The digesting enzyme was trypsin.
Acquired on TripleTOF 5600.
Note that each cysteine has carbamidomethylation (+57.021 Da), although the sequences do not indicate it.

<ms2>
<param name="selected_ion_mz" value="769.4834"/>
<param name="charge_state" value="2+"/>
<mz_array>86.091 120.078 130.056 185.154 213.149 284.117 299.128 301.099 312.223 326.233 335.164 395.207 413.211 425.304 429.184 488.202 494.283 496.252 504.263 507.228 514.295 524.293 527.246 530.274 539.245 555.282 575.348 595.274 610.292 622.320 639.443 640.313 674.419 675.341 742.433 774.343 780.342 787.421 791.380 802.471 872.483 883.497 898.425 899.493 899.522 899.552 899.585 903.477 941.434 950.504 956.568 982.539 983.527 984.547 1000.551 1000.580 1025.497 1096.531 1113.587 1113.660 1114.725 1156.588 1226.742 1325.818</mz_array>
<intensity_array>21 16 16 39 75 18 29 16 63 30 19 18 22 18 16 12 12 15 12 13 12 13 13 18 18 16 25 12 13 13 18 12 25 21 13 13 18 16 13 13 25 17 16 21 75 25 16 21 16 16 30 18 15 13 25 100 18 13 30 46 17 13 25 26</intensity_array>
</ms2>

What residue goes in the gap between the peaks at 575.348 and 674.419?
Spacing 99.071 -> valine (V), residue mass 99.068.

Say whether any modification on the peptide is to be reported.
No modifications to list.

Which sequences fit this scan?
LVVLITPQVSSLLR
Probability correct: 0.99

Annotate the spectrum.
575.348 = y_5 | 674.419 = y_6 | 802.471 = y_7 | 899.522 = y_8 | 1000.580 = y_9 | 1113.660 = y_10 | 1226.742 = y_11 | 1325.818 = y_12 | 312.223 = b_3 | 425.304 = b_4 | 639.443 = b_6

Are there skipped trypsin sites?
No missed cleavages.